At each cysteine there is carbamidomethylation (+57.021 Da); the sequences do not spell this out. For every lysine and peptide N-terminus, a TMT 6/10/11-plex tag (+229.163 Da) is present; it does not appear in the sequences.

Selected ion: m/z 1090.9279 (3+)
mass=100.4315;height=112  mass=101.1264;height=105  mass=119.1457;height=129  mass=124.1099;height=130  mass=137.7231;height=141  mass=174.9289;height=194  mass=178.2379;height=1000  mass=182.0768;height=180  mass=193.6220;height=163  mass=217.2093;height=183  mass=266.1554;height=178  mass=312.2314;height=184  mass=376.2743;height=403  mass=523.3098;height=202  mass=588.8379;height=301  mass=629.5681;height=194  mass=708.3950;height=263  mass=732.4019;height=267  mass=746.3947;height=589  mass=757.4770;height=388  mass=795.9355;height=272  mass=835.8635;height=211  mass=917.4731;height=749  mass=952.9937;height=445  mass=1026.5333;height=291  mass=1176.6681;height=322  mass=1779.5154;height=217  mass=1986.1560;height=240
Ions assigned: 376.2743 y1+ | 523.3098 y2+ | 708.3950 y4+ | 1176.6681 b6+ | 588.8379 b6++ | 746.3947 b8++ | 795.9355 b9++ | 917.4731 b11++ | 952.9937 b12++ | 1026.5333 b13++ | 757.4770 y5-CH4SO+
Plausible peptides:
1. KEDITMWEVNEAFSLVVLANM[Oxidation]K 0.90
Modifications: oxidation on M21 | Elemental formula: C139[13C]12H243N30[15N]3O42S2 | Mass error: -0.9 ppm | Bond coverage: 9 of 21 | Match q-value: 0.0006 | Protein: Acetyl-CoA acetyltransferase, mitochondrial (ACAT1, A0ABI7XE45) | Residues whose order the peaks leave open: K1-M6, W7-E8, N10-E11, S14-L18, A19-N20

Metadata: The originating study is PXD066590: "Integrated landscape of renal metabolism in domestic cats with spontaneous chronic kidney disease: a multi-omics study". The sample derives from Felis catus. Recorded for this sample: material: kidney cortex. Proteins were subjected to digestion with trypsin. Acquisition was done on Orbitrap Fusion Lumos.